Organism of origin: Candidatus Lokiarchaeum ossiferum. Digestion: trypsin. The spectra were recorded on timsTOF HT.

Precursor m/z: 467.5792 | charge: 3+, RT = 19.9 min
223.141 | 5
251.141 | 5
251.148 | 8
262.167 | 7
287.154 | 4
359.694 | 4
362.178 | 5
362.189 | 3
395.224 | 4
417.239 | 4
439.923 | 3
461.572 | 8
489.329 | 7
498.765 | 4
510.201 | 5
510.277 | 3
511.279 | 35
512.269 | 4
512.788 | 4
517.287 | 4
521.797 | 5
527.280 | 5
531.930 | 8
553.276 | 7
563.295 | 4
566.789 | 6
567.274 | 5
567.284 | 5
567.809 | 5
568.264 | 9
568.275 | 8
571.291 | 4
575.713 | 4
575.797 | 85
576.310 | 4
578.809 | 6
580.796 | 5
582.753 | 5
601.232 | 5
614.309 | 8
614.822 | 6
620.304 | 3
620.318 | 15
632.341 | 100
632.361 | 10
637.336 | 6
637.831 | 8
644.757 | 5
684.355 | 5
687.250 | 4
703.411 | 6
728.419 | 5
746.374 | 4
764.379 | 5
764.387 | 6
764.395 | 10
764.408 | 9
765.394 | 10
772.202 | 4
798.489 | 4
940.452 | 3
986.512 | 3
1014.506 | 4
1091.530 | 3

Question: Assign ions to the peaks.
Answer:
251.148  b2
362.178  b3-H2O
417.239  b7²⁺
461.572  precursor-H2O³⁺
498.765  b8²⁺
511.279  y8²⁺
566.789  y9-H2O²⁺
567.284  y9-NH3²⁺
568.275  y4
575.797  y9²⁺
620.318  b5-NH3
632.341  y10²⁺
637.336  b5
746.374  y6-H2O
764.395  y6

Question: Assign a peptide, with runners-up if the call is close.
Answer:
1) HIETRPVYTER (confidence 0.99)